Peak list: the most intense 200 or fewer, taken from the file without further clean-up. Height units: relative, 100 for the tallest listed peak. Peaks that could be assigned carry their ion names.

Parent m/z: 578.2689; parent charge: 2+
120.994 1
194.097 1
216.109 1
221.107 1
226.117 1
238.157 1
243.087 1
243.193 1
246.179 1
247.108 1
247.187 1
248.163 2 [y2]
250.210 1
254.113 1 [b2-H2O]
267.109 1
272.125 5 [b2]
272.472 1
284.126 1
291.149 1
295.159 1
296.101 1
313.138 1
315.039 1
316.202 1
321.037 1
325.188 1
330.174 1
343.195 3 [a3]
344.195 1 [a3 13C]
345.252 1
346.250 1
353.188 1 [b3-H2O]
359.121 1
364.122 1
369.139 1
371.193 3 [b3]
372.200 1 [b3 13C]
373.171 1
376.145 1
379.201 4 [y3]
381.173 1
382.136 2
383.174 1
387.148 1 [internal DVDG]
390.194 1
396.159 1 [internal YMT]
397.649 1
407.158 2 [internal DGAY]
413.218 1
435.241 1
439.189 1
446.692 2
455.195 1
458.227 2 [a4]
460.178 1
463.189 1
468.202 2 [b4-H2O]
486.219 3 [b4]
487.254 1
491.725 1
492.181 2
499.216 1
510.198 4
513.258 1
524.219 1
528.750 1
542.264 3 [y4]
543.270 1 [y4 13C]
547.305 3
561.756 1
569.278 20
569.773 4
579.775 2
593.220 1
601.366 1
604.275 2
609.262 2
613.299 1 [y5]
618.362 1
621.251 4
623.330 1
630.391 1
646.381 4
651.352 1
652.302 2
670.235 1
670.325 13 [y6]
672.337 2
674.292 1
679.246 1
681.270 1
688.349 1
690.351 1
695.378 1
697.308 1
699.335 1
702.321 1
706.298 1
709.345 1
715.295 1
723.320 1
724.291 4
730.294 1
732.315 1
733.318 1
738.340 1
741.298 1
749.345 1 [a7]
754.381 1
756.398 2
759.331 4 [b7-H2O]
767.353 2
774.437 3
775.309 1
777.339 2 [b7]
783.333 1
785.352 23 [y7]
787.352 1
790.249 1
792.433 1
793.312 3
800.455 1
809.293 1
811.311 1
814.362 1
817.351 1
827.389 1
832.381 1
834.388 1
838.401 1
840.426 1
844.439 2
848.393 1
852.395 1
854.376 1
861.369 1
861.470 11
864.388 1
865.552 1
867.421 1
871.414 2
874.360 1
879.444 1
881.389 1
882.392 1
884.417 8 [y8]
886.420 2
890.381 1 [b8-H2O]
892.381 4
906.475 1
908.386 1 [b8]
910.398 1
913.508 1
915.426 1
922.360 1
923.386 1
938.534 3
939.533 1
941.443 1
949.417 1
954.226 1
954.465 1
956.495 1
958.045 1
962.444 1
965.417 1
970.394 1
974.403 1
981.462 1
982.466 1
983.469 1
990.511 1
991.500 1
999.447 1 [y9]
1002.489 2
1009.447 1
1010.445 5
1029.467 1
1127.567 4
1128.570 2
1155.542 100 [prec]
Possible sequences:
  (+27.99)-KDVDGAYMTK | 80%
  K(+27.99)DVDGAYMTK | 5%
Protein: Keratin, type II cytoskeletal 1 (KRT1, P04264) | Residues: 289-298 | Precursor neutral mass: 1154.523 Da

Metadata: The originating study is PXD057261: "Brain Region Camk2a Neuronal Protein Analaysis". Species: Mus musculus. Sample conditions: extract: BONCAT-labelled protein enrichment (DBCO beads). Protein digestion was performed with trypsin. The experiment used timsTOF Pro as its mass spectrometer.